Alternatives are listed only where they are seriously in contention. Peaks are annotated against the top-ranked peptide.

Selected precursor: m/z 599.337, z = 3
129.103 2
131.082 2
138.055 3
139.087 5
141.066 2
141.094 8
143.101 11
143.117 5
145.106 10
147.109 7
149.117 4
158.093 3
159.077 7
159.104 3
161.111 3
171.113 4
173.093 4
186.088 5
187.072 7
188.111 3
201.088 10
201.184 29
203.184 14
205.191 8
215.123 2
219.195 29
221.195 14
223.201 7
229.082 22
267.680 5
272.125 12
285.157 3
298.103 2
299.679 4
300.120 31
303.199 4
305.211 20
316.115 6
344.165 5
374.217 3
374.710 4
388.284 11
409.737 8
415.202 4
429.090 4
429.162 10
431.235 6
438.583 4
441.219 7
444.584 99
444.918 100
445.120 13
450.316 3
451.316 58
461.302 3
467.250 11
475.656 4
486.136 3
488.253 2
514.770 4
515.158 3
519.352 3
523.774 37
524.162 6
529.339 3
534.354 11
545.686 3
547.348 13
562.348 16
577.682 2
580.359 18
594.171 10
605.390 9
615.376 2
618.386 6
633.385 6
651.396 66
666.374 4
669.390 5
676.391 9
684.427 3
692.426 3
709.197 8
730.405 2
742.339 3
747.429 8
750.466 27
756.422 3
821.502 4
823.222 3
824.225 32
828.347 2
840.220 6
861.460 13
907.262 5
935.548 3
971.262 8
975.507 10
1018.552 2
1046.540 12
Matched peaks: 451.316 (y1+ +K(+304.21)), 580.359 (y2+ +E), 651.396 (y3+ +A), 750.466 (y4+ +V), 821.502 (y5+ +A), 935.548 (y6+ +N), 684.427 (y7++ +K(+304.21)), 229.082 (b2+ +(+42.01)-AD), 300.120 (b3+ +A), 429.162 (b4+ +E), 861.460 (b5+ +K(+304.21)), 431.235 (b5++), 975.507 (b6+ +N), 488.253 (b6++), 1046.540 (b7+ +A), 523.774 (b7++), 562.348 (y2-H2O+), 633.385 (y3-H2O+), 514.770 (b7-H2O++), 201.088 (a2+), 272.125 (a3+), 1018.552 (a7+), 285.157 (int NAV), 298.103 (int DAE-H2O), 316.115 (int DAE), 618.386 (int K(+304.21)NA), 676.391 (int EK(+304.21)N), 747.429 (int AEK(+304.21)N), 305.211 (whole tag)
Peptide call: (+42.01)-ADAEK(+304.21)NAVAEK(+304.21)
Match confidence: secure
Modified residues: acetylation on the N-terminus, an iTRAQ 8-plex tag on K5 and an iTRAQ 8-plex tag on K11; Explained intensity: 40%; Bonds covered: 9 of 10; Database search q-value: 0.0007; From protein: Outer kinetochore KNL1 complex subunit ZWINT (Zwint, Q8VIL3); Residues: 2-12; Neutral mass: 1794.989 Da; Residues whose order the peaks leave open: A1-D2

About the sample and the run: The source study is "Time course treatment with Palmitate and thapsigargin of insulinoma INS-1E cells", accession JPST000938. The origin of the sample is Rattus rattus. Conditions of this sample: material: INS-1E insulinoma cells; strain: INS-1E. The digest was prepared with trypsin. Acquired on LTQ Orbitrap Velos with HCD.